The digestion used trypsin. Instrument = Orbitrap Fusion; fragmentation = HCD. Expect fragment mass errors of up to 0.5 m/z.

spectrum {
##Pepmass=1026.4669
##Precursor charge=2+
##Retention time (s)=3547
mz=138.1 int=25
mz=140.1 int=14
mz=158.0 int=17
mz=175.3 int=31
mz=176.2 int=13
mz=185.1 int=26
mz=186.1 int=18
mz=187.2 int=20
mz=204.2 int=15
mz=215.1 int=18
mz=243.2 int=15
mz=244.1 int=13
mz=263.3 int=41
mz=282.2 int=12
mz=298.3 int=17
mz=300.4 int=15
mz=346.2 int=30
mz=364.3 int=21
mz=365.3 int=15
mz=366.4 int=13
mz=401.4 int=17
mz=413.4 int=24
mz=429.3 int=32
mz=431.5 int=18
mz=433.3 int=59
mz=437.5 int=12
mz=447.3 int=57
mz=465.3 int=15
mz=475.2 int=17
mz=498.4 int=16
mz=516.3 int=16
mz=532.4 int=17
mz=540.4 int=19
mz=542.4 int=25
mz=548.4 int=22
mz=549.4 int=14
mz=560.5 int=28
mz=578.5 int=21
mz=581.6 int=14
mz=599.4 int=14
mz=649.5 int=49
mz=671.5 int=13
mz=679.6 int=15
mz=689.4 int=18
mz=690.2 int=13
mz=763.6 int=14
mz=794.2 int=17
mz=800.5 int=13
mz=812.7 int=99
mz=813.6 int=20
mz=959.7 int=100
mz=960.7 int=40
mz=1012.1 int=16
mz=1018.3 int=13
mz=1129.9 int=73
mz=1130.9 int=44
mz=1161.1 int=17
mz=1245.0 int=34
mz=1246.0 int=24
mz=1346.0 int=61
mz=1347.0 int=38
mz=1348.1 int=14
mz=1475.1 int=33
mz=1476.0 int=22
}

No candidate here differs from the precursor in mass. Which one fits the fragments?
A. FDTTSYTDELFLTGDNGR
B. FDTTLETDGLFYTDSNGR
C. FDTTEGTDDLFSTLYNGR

Answer: B

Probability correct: 99%
Assignments:
m/z 175.3: y1
m/z 433.3: y4
m/z 548.4: y5
m/z 649.5: y6
m/z 812.7: y7
m/z 959.7: y8
m/z 1129.9: y10
m/z 1245.0: y11
m/z 1346.0: y12
m/z 1475.1: y13
m/z 263.3: b2
m/z 364.3: b3
m/z 465.3: b4
m/z 578.5: b5
m/z 447.3: b4-H2O
m/z 560.5: b5-H2O
m/z 689.4: b6-H2O
m/z 437.5: a4
m/z 679.6: a6
m/z 346.2: y3 or b3-H2O
m/z 813.6: y7 M+1
m/z 960.7: y8 M+1
m/z 1130.9: y10 M+1
m/z 1246.0: y11 M+1
m/z 1347.0: y12 M+1
m/z 1476.0: y13 M+1